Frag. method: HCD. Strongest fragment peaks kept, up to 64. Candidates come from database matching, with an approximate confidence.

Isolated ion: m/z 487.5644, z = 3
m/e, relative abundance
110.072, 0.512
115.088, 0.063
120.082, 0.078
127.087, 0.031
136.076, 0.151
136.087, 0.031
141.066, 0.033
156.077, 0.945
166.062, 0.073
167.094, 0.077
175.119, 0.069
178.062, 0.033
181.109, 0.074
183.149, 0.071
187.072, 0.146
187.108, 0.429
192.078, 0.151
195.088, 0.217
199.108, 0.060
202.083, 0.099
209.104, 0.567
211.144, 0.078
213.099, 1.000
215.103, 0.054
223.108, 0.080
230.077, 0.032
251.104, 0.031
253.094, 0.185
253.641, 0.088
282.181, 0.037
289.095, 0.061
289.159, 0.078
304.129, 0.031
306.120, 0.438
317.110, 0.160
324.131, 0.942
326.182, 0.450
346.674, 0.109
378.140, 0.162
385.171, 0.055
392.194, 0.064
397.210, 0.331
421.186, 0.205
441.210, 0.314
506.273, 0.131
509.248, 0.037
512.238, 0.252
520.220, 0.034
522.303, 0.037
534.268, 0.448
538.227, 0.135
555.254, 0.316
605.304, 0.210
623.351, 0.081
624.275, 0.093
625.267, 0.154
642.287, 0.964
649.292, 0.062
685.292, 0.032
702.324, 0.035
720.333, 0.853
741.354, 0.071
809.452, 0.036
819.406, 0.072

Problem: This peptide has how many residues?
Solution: The peptide is 14 residues long.

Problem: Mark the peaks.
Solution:
ion	m/z
immonium H	110.072
y1	156.077
a2	181.109
int(PL-CO)	183.149
int(AD)	187.072
int(VS)	187.108
y2-H2O	195.088
int(SN)	202.083
b2	209.104
int(PL)	211.144
y2	213.099
int(DV)	215.103
int(ND)	230.077
int(HD)	253.094
int(PLA)	282.181
b3-H2O	306.120
int(SND)	317.110
b3	324.131
y3	326.182
int(DPLA)	397.210
b4	421.186
y4	441.210
a5	506.273
y10-NH3++	512.238
b5	534.268
y5-NH3	538.227
y5	555.254
b6	605.304
y6-H2O	624.275
y6	642.287
b7-H2O	702.324
b7	720.333
y7	741.354
b8	819.406

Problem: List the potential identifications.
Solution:
- AHDPLADVSNDLGH: 99%

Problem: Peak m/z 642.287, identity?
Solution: m/z 642.287 is y6: the last 6 residues (SNDLGH), charge 1+.

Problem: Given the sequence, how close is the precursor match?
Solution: Calculated m/z 487.5637 implies an error of +1.5 ppm.

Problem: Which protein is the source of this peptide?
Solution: RNA polymerase II elongation factor ELL (ELL, P55199), residues 393 to 406.

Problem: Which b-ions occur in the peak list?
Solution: b2, b3, b4, b5, b6, b7 and b8.